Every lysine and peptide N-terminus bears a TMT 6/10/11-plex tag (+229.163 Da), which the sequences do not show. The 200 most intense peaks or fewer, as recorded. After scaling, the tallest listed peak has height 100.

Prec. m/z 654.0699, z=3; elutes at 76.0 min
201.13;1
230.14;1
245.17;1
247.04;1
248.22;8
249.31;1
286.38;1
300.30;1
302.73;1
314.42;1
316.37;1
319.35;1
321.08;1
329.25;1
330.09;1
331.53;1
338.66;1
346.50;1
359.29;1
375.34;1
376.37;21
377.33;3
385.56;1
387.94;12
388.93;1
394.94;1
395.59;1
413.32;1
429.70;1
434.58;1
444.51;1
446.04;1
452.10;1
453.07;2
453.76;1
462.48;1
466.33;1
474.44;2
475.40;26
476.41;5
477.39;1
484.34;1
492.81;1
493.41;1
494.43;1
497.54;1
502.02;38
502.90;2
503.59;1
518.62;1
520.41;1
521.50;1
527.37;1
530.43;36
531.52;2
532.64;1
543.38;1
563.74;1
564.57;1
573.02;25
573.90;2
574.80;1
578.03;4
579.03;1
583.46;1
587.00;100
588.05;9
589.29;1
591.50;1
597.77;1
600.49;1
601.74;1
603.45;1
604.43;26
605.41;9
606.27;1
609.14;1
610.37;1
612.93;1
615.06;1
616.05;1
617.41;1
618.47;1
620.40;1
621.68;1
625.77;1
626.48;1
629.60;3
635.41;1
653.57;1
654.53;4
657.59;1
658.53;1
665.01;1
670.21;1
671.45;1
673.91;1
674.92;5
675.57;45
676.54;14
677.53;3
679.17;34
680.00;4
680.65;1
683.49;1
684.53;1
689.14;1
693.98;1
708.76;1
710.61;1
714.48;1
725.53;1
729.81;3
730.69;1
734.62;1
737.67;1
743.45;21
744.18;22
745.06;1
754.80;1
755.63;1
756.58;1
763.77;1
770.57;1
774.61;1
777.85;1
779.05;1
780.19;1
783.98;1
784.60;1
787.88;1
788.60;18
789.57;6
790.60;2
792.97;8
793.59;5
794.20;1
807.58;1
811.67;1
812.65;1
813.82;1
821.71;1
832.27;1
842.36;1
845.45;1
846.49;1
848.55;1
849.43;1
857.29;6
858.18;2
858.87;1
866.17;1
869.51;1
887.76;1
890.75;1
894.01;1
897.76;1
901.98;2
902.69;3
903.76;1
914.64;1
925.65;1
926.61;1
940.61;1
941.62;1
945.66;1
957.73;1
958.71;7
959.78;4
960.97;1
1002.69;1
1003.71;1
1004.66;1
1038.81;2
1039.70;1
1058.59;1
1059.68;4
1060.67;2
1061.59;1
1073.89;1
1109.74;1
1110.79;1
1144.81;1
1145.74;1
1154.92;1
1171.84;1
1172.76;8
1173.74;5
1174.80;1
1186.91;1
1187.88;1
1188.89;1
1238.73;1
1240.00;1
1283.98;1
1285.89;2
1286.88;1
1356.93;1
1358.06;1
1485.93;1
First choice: FSKHDIIGEVK
Reliability: more likely than not
Precursor neutral mass: 1959.188 Da
Interpreted peaks: 502.02 y7++, 679.17 b8++, 604.43 y3, 475.40 y2, 743.45 b9++, 376.37 y1, 387.94 y5++, 605.41 y3 M+1, 792.97 b10++ or y10++, 958.71 b4, 476.41 y2 M+1, 959.78 b4 M+1

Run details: The sample under study is from Homo sapiens. Cleavage enzyme: trypsin. Fragmentation was carried out by CID, with LTQ Orbitrap Velos as the instrument. The fragment scans are low resolution (about ±0.5 m/z).